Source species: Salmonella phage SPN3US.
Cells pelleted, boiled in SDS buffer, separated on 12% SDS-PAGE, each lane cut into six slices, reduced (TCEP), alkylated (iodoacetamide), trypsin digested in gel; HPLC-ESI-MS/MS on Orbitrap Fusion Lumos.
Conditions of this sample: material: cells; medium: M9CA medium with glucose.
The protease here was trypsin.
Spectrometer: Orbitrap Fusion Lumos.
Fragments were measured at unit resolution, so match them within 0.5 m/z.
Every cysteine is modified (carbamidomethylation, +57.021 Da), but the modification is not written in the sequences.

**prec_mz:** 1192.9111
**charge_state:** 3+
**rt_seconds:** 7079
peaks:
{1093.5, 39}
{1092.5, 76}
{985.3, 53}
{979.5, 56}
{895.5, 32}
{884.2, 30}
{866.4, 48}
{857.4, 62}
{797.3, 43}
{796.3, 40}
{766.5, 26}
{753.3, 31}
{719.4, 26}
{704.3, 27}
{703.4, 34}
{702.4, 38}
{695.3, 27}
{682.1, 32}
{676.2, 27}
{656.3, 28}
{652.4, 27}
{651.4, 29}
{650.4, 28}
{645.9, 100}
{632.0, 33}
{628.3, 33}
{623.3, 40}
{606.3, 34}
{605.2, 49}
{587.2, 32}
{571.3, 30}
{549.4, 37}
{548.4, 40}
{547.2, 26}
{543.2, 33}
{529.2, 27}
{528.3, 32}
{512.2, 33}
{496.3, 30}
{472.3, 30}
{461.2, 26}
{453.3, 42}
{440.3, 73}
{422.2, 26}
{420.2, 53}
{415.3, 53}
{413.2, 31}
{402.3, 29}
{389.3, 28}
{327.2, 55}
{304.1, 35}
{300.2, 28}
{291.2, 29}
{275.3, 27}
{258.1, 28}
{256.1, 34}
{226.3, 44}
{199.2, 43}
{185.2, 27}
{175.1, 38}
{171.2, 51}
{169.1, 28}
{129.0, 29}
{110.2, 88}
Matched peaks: 291.2 y3 | 420.2 y4 | 650.4 y6 | 866.4 y8 | 979.5 y9 | 1092.5 y10 | 547.2 y10 2+ | 199.2 b2 | 256.1 b3 | 327.2 b4 | 440.3 b5 | 587.2 b6 | 645.9 b14 2+ | 702.4 b15 2+ | 422.2 b5-H2O | 171.2 a2 | 110.2 immonium H | 1093.5 y10 isotope
Match: TPGAIM[Oxidation]LGGGNPAHIPAMQDYFQTLLTDMVESGK (0.85); else other (0.15)
Modified residues: oxidation on M6
Error: +0.4 ppm
Share of listed intensity explained: 37%
Bonds covered: 13 of 33
Measured neutral mass: 3575.711 Da
Residues the ladder does not order: T1-P2, L7-H14, P16-T24, T27-D28, M29-V30, S32-K34